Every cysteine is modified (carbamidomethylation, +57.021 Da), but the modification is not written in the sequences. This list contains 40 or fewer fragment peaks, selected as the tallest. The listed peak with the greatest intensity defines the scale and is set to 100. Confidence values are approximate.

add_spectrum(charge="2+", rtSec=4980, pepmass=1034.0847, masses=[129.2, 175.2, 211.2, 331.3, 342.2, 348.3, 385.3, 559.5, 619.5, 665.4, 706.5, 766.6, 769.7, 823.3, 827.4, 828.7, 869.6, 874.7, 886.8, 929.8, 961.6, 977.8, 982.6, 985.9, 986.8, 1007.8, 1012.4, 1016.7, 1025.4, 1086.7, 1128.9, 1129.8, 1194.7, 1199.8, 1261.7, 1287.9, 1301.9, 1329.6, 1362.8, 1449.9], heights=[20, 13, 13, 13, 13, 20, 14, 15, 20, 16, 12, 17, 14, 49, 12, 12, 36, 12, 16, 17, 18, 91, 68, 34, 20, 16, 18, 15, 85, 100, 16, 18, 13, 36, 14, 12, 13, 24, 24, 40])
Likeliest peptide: IPPDNRIPATIITGFLGSGK
Estimated probability: 0.90
Mods: none; Elemental formula: C94H155N25O27; Monoisotopic mass: 2066.1524 Da; Error: +1.2 ppm; Bonds covered: 7 of 19; Stretches of unproven order: P3-D4, N5-I7, P8-I12, G14-L16, G17-K20
Fragment assignments: 348.3 y4 | 665.4 y7 +GFL | 766.6 y8 +T | 1261.7 y13 | 823.3 y16²⁺ +NRI | 977.8 y19²⁺ +PPD | 211.2 b2 +IP | 1301.9 b12 | 129.2 y1-H2O | 331.3 y4-NH3 | 1025.4 p-H2O²⁺

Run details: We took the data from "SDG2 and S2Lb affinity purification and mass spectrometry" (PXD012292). Derived from Arabidopsis thaliana. Conditions of this sample: material: seedlings; time: 10 days old. The protein sample was treated with trypsin for digestion. Instrument | Orbitrap Fusion. Fragment masses are of low resolution, good to about 0.5 m/z.